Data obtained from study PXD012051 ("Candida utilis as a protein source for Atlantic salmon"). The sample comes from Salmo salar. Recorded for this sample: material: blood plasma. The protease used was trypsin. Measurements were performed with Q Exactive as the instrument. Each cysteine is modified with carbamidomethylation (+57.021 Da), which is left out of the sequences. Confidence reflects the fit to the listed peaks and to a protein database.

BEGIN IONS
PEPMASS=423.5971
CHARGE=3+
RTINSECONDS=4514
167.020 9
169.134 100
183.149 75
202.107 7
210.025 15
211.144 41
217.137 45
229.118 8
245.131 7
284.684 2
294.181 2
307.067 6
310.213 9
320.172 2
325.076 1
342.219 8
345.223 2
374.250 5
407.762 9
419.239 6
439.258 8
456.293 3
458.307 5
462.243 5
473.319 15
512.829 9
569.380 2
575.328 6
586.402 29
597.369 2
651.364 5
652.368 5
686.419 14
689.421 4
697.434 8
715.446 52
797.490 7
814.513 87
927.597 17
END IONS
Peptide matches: {"LMPIVEIVRAK": "99%"}
Modified residues: none; Chemical formula: C58H105N15O14S; Share of listed intensity explained: 69%; Backbone bonds with an ion: 7 of 10; Precursor neutral mass: 1267.769 Da
Assignments: 183.149 [int PI-28]; 211.144 [int PI]; 217.137 [a2]; 229.118 [int VE]; 245.131 [b2]; 310.213 [int PIV]; 342.219 [y9^3]; 374.250 [y3]; 407.762 [y7^2]; 439.258 [int PIVE]; 456.293 [y4-17]; 473.319 [y4]; 512.829 [y9^2]; 569.380 [y5-17]; 586.402 [y5]; 697.434 [y6-18]; 715.446 [y6]; 797.490 [y7-17]; 814.513 [y7]; 927.597 [y8]